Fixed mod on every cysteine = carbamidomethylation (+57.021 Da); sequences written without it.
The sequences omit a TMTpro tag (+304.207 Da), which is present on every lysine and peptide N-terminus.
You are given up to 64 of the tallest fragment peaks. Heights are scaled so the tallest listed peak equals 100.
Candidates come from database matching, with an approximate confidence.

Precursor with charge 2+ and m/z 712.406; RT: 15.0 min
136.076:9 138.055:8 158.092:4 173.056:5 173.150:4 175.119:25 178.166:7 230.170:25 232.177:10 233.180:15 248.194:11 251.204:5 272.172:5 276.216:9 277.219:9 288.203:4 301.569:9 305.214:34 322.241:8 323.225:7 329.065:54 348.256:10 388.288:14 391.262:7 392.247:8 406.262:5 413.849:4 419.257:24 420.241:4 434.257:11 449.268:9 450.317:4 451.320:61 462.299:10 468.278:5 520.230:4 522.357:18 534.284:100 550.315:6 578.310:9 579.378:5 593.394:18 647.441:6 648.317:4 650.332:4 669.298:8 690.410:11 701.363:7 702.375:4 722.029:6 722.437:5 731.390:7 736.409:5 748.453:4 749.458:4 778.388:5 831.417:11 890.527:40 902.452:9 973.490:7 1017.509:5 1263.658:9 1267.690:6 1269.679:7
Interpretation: NDPAEAAK
Confidence: 99%
Monoisotopic mass: 1422.7964 Da; Explained intensity: 43%; From protein: Major vault protein (Mvp, Q62667); Neutral mass: 1422.797 Da; Order not shown by the fragments: P3-A4
Peak identities: {"y1": 451.320, "y2": 522.357, "y3": 593.394, "y4": 722.437, "y6": 890.527, "b1": 419.257, "b2": 534.284, "b4": 702.375, "b5": 831.417, "b6": 902.452, "b7": 973.490, "a1": 391.262, "whole tag": 305.214}

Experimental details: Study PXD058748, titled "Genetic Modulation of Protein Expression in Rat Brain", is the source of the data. organism=Rattus norvegicus. Recorded for this sample: material: whole brain. Enzyme: trypsin. MS instrument: Orbitrap Fusion | fragmentation: HCD.